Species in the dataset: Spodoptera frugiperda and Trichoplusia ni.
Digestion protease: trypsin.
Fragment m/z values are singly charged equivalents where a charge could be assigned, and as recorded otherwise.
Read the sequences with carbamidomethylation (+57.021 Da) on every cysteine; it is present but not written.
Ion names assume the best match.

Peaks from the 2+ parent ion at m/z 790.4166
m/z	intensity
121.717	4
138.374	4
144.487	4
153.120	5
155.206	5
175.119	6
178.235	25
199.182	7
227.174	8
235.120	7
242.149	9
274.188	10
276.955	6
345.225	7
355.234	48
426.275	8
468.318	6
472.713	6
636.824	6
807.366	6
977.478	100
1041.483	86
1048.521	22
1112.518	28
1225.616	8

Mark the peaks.
175.119 y1+, 345.225 y3+, 807.366 y7+, 472.713 y8++, 1041.483 y9+, 1112.518 y10+, 227.174 b2+, 355.234 b3+, 468.318 b4+, 977.478 y9-CH4SO+, 1048.521 y10-CH4SO+, 199.182 a2+, 235.120 PH internal, 242.149 LQ internal

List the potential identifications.
LLQLAPHEM(+15.99)ADVAR [high, 99%]

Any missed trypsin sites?
Zero.

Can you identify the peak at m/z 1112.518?
m/z 1112.518: y10+, the last 10 residues (APHEMADVAR), charge 1+.

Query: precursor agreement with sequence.
Calc. m/z 790.4167, error -0.1 ppm.

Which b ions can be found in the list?
b2, b3 and b4.